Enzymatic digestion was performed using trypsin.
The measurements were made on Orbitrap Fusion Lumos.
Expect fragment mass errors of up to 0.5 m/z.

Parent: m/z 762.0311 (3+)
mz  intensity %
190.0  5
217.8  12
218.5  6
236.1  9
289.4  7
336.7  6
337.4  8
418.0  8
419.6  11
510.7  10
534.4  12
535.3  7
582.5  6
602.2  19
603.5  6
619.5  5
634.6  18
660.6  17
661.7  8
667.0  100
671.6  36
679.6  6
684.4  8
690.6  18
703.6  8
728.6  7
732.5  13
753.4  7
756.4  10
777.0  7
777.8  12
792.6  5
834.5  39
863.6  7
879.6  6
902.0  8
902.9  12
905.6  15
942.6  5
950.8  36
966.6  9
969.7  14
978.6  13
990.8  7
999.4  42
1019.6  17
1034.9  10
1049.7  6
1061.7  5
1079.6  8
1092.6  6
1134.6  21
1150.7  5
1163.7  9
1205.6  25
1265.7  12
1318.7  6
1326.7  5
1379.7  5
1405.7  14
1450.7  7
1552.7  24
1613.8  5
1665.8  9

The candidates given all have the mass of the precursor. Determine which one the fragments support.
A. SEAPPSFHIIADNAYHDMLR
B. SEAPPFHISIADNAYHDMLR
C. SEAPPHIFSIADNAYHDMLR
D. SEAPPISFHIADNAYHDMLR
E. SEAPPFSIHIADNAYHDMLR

SEAPPHIFSIADNAYHDMLR, listed as C. Totals of matched b and y ions: 25 for A, 28 for B, 33 for C, 26 for D and 26 for E.

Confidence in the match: high, 99%
Fragment ions: 418.0: y6(2+) | 534.4: y4 | 603.5: y10(2+) | 619.5: b6 | 671.6: y5 | 690.6: b13(2+) | 703.6: y12(2+) | 732.5: b7 | 756.4: prec-H2O(3+) | 777.0: y13(2+) | 834.5: y6 | 879.6: b8 | 902.0: y15(2+) | 905.6: y7 | 950.8: y16(2+) | 966.6: b9 | 999.4: y17(2+) or b18(2+) | 1019.6: y8 | 1034.9: y18(2+) | 1061.7: b10-H2O | 1079.6: b10 | 1134.6: y9 | 1150.7: b11 | 1205.6: y10 | 1265.7: b12 | 1318.7: y11 | 1379.7: b13 | 1405.7: y12 | 1450.7: b14 | 1552.7: y13 | 1613.8: b15 | 1665.8: y14